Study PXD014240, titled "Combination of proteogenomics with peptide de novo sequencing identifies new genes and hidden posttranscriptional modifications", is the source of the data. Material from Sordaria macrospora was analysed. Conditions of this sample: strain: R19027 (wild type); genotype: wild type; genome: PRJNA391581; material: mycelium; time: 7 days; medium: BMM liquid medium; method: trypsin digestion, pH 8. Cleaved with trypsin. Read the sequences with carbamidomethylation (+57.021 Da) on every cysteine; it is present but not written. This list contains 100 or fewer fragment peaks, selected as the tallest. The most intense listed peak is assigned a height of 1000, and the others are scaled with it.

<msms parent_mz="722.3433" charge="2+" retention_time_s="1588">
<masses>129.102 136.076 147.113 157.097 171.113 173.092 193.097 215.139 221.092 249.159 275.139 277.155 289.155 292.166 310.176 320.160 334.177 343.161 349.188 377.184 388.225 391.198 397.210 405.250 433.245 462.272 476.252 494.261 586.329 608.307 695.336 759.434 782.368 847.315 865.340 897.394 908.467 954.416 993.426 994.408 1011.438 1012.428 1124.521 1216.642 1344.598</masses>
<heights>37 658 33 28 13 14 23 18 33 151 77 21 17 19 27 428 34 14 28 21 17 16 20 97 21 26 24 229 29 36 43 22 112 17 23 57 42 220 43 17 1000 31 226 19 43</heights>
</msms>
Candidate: VGYIGGDSSNPSYK
How sure: 99%
Other candidates: none
Modified residues: none; Calculated mass: 1442.6678 Da; Backbone bonds with an ion: 13 of 13; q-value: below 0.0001; Residues whose order the peaks leave open: none
Explained peaks:
y1	147.113
y2	310.176
y3	397.210
y4	494.261
y5	608.307
y6	695.336
y7	782.368
y8	897.394
y9	954.416
y10	1011.438
y11	1124.521
y13	1344.598
b2	157.097
b3	320.160
b4	433.245
y4-H2O	476.252
y10-H2O	993.426
y10-NH3	994.408
a2	129.102
a3	292.166
a4	405.250
internal IG	171.113
internal GY-CO	193.097
internal GY	221.092
internal YI-CO	249.159
internal YI	277.155
internal GYI	334.177
internal IGGD	343.161
internal GYIG	391.198
immonium Y	136.076